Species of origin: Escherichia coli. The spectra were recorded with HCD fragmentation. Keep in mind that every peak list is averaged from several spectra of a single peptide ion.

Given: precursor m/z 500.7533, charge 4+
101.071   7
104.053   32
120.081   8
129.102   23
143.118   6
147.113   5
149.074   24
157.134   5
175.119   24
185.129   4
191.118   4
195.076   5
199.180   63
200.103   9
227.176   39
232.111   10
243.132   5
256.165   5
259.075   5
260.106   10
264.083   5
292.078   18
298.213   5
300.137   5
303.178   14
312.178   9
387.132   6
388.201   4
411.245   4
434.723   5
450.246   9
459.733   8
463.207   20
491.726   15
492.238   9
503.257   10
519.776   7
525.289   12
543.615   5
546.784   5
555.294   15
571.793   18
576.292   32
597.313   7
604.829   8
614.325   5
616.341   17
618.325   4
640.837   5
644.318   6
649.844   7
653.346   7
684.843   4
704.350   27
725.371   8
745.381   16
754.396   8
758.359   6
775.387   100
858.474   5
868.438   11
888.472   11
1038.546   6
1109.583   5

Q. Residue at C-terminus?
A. Arginine, i.e. R.

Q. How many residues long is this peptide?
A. 18 residues long.

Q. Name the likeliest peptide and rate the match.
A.
1. IASGRM(+15.99)C(+57.02)VAGLNTQNVHR | secure, 99%

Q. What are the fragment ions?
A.
- 175.119: y1
- 312.178: y2
- 411.245: y3
- 525.289: y4
- 653.346: y5
- 754.396: y6
- 868.438: y7
- 434.723: y7++
- 1038.546: y9
- 519.776: y9++
- 1109.583: y10
- 555.294: y10++
- 604.829: y11++
- 684.843: y12++
- 758.359: y13++
- 185.129: b2
- 546.784: y10-NH3++
- 157.134: a2
- 101.071: imm(Q)
- 104.053: imm(M)

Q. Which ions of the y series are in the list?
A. y1, y2, y3, y4, y5, y6, y7, y9, y10, y11, y12 and y13.

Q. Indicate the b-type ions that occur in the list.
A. b2.